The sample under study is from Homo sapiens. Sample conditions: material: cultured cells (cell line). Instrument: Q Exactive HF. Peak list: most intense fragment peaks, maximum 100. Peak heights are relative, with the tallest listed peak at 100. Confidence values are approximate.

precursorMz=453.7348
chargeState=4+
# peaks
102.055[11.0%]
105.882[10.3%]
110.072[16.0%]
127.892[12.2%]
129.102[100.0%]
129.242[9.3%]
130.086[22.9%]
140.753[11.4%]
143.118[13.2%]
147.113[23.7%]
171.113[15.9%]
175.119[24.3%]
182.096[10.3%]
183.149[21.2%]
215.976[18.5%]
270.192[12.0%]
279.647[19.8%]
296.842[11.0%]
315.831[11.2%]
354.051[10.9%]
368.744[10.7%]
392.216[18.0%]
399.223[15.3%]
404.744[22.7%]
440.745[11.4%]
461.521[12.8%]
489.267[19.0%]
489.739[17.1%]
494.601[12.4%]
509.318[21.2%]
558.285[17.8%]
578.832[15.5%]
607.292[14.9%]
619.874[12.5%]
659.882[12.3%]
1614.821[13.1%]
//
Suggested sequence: no peptide assigned
Measured neutral mass: 1810.910 Da